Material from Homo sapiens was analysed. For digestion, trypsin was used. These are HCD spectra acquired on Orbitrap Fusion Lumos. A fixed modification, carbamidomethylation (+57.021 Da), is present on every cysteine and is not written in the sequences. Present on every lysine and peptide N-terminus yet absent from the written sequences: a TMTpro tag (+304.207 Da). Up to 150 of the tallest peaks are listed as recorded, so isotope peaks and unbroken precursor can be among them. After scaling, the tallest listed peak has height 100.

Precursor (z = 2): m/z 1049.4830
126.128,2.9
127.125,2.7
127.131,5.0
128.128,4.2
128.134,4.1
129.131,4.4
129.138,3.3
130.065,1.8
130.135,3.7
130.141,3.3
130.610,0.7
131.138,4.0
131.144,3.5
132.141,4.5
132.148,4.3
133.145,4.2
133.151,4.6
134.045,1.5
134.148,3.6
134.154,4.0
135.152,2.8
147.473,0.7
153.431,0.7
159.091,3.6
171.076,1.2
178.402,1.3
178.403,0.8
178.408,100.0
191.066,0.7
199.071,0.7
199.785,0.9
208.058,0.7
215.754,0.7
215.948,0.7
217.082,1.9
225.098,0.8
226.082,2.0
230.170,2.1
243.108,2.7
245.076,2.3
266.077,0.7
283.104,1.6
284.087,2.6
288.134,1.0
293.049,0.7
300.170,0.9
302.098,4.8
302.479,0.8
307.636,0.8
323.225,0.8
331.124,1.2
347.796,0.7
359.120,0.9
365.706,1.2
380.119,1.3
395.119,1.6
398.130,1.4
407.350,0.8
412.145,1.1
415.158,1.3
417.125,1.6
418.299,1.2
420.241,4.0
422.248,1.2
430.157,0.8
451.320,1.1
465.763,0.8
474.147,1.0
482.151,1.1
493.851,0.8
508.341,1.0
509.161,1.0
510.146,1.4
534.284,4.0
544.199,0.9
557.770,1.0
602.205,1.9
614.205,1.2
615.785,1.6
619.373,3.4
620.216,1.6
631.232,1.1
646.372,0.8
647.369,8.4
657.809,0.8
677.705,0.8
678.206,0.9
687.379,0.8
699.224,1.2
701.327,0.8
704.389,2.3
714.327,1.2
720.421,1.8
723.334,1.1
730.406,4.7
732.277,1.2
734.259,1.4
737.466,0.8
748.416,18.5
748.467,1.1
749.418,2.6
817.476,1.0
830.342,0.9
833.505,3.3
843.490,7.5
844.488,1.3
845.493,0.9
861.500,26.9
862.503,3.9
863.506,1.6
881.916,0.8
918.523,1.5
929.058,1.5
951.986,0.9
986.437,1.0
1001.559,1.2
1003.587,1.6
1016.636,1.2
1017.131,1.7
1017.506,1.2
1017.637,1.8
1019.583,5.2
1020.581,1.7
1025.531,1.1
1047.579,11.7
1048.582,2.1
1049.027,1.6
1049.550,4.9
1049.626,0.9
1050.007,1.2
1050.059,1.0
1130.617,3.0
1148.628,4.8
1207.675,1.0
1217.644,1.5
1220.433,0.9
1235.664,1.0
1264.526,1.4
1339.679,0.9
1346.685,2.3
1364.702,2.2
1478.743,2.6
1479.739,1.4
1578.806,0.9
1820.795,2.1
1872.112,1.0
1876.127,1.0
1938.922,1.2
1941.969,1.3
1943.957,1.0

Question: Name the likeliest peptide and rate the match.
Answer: DNLTLWTSENQGDEGD, almost certain

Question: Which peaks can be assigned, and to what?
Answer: 126.13 (reporter), 127.13 (reporter), 127.13 (reporter), 128.13 (reporter), 128.13 (reporter), 129.13 (reporter), 129.14 (reporter), 130.14 (reporter), 130.14 (reporter), 131.14 (reporter), 131.14 (reporter), 132.14 (reporter), 132.15 (reporter), 133.15 (reporter), 133.15 (reporter), 134.15 (reporter), 134.15 (reporter), 135.15 (reporter), 159.09 (immonium W), 191.07 (y2), 199.07 (internal SE-H2O), 217.08 (internal SE), 243.11 (internal NQ), 245.08 (internal DE), 288.13 (internal WT), 300.17 (internal LW), 302.10 (y3-H2O), 331.12 (internal SEN), 359.12 (internal GDEG), 415.16 (internal NQGD), 417.13 (y4-H2O), 420.24 (b1), 430.16 (internal QGDE), 474.15 (y5-H2O), 534.28 (b2), 602.21 (y6-H2O), 619.37 (a3), 620.22 (y6), 647.37 (b3), 720.42 (a4), 730.41 (b4-H2O), 734.26 (y7), 748.42 (b4), 749.42 (b4 M+1), 833.51 (a5), 843.49 (b5-H2O), 844.49 (b5-H2O M+1), 845.49 (b5-H2O M+2), 861.50 (b5), 862.50 (b5 M+1), 863.51 (b5 M+2), 1019.58 (a6), 1020.58 (a6 M+1), 1047.58 (b6), 1048.58 (b6 M+1), 1130.62 (b7-H2O), 1148.63 (b7), 1217.64 (b8-H2O), 1220.43 (y11-NH3), 1235.66 (b8), 1346.69 (b9-H2O), 1364.70 (b9), 1478.74 (b10), 1479.74 (b10 M+1)

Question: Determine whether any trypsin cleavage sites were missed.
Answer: None were missed.

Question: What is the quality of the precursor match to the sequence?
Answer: Error +2.6 ppm vs. calculated m/z 1049.4802.

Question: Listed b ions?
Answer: b1, b2, b3, b4, b5, b6, b7, b8, b9 and b10.